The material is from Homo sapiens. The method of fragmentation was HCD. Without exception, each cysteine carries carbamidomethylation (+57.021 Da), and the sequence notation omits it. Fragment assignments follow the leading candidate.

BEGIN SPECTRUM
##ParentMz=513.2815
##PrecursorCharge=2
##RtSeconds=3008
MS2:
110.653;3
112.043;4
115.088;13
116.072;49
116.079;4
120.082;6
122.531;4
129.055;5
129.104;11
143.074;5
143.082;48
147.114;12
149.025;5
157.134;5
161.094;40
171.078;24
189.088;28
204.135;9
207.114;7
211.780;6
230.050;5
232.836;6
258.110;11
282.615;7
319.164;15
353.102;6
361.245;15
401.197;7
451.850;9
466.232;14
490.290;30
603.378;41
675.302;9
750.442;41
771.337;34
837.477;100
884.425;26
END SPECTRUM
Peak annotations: 147.114 (y1 +K), 361.245 (y3 +TL), 490.290 (y4 +E), 603.378 (y5 +L), 750.442 (y6 +F), 837.477 (y7 +S), 189.088 (b2 +ST), 129.104 (y1-H2O), 171.078 (b2-H2O), 258.110 (b3-H2O), 161.094 (a2), 120.082 (F immonium)
Ranked matches: {"STSFLETLK": 0.99}
Chemical formula: C46H76N10O16; Monoisotopic mass: 1024.5441 Da; Explained intensity: 54%; Protein: Erythroid transcription factor (GATA1, P15976); Taxon: Homo sapiens; Observed mass: 1024.548 Da